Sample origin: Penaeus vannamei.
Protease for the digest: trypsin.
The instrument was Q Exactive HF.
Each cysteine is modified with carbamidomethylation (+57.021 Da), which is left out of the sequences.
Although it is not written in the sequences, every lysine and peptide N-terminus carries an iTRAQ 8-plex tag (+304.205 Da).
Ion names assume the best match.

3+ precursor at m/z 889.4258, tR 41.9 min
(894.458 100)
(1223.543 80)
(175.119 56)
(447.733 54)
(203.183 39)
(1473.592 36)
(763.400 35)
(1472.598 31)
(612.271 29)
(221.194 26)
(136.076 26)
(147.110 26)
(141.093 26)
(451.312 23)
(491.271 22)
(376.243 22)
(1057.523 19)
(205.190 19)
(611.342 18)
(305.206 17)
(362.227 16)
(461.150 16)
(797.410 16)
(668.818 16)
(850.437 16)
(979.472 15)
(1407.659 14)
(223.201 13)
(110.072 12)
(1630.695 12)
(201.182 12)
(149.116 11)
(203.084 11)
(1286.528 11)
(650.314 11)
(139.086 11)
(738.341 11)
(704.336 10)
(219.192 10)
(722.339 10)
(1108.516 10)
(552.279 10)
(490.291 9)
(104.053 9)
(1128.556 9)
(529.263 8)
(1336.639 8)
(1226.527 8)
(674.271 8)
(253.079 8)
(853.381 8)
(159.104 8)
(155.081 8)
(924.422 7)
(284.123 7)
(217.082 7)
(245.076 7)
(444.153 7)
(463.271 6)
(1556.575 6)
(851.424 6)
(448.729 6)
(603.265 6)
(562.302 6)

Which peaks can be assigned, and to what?
451.312 (y1), 611.342 (y2), 797.410 (y4), 894.458 (y5), 447.733 (y5++), 1057.523 (y6), 529.263 (y6++), 1128.556 (y7), 376.243 (b1), 490.291 (b2), 650.314 (b3), 763.400 (b4), 850.437 (b5), 979.472 (b6), 1108.516 (b7), 1223.543 (b8), 1407.659 (b10), 155.081 (int(PG)), 203.084 (int(AM)), 245.076 (int(ED)), 284.123 (int(PGE)), 444.153 (int(PGEC)), 461.150 (int(SEED)), 104.053 (immonium M), 136.076 (immonium Y)

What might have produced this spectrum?
  ANCLSEEDIAMAYPGECK (99%)

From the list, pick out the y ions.
y1, y2, y4, y5, y6 and y7.

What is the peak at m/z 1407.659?
The signal at m/z 1407.659 is annotated b10: the first 10 residues (ANCLSEEDIA), charge 1+.